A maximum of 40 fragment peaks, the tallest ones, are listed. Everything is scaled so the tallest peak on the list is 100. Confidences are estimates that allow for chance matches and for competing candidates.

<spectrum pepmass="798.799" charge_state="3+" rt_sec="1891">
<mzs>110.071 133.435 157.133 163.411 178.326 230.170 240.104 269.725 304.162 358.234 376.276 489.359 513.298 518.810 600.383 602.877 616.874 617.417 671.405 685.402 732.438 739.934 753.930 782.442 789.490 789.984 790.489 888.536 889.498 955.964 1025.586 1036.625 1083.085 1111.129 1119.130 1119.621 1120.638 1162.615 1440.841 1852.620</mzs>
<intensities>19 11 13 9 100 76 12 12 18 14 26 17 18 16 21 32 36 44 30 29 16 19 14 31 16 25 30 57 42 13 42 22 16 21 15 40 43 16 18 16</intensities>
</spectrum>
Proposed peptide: [+229.1629]-GATYGK[+229.1629]PVHHGVN[+0.9840]QLK[+229.1629], 99%
Mods: a TMT 6/10/11-plex tag on the N-terminus, a TMT 6/10/11-plex tag on K6, deamidation on N13 and a TMT 6/10/11-plex tag on K16; Calculated monoisotopic mass: 2393.3788 Da; Bond coverage: 10 of 15; Organism: Homo sapiens; Neutral mass: 2393.375 Da
Marked peaks:
- imm(H), 110.071
- tag ion, 230.170
- b_2, 358.234
- y_1, 376.276
- y_2, 489.359
- y_7++, 513.298
- b_6++, 518.810
- y_3-NH3, 600.383
- b_8++, 616.874
- y_3, 617.417
- b_9++, 685.402
- y_4, 732.438
- b_10++, 753.930
- b_11++, 782.442
- y_6, 888.536
- b_13++, 889.498
- y_7, 1025.586
- b_6, 1036.625

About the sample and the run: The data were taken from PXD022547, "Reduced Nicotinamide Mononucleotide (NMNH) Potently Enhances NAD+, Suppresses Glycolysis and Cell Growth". Sample from Homo sapiens. The sample: material: cultured cells. Enzyme: trypsin. The spectra come from Orbitrap Fusion Lumos, and fragmentation was by HCD.